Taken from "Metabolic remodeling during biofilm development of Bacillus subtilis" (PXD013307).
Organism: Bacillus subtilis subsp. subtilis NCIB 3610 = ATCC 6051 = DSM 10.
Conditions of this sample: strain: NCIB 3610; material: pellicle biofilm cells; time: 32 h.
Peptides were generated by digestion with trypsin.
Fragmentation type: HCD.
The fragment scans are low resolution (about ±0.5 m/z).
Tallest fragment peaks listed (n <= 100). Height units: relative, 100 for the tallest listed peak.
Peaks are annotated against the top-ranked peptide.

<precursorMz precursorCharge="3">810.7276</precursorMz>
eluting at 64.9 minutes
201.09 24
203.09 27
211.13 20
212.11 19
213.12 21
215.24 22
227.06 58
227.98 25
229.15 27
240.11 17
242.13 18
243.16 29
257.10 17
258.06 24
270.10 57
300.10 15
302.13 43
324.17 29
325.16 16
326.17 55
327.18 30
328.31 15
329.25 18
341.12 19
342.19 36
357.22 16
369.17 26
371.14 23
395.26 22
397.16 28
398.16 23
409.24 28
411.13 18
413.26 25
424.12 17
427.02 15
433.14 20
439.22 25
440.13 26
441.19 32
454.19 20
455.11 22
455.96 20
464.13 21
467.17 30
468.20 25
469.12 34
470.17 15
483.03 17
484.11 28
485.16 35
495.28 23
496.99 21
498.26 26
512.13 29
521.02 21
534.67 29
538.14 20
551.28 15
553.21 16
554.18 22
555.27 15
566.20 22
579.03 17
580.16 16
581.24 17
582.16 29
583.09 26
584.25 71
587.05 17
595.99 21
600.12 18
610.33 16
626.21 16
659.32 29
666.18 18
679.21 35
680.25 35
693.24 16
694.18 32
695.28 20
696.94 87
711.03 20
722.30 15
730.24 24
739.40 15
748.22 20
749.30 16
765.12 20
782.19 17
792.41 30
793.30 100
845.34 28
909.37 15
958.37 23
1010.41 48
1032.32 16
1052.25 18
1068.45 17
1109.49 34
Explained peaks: 395.26: y3; 659.32: y5; 730.24: y6; 845.34: y7; 958.37: y8; 203.09: b2; 302.13: b3; 433.14: b4; 1032.32: b10; 793.30: b15++
ID: MAVMPNDTGDLLTLLDATYTM(+15.99)K
Posterior probability: 0.50
Competing matches: -
Precursor neutral mass: 2429.161 Da